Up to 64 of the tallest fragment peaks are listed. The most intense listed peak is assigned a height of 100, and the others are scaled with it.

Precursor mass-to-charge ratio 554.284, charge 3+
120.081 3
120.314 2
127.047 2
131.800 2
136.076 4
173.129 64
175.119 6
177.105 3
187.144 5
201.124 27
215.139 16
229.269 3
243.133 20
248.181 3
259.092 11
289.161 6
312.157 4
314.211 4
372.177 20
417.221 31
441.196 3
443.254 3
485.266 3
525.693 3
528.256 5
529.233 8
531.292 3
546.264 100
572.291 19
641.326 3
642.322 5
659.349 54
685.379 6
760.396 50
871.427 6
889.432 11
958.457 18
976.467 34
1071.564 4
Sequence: SLLEEISETLEQNR (prob. 99%)
Modified residues: none
Formula: C69H117N19O28
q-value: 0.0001
Observed mass: 1659.830 Da
Identified fragments:
y1 +R: 175.119
y2 +N: 289.161
y3 +Q: 417.221
y4 +E: 546.264
y5 +L: 659.349
y6 +T: 760.396
y7 +E: 889.432
y8 +S: 976.467
b2 +SL: 201.124
b3 +L: 314.211
b4 +E: 443.254
b5 +E: 572.291
b6 +I: 685.379
y4-H2O: 528.256
y4-NH3: 529.233
y5-NH3: 642.322
y7-H2O: 871.427
y8-H2O: 958.457
a2: 173.129
int TL-CO: 187.144
int TL: 215.139
int LE: 243.133
int EE: 259.092
int LEE: 372.177

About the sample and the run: Species in the dataset: Spodoptera frugiperda and Trichoplusia ni. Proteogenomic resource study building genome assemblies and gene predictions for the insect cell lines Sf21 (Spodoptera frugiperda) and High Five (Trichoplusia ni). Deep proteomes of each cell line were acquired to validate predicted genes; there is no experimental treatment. Sample conditions: strain: High Five; material: cells; extract: tryptic peptides, high pH reversed-phase prefractionated; method: MaxQuant Andromeda peak list, HCD FTMS. Peptides were generated by digestion with trypsin. The peak lists were processed by MaxQuant, which moves fragments of known charge to their 1+ m/z.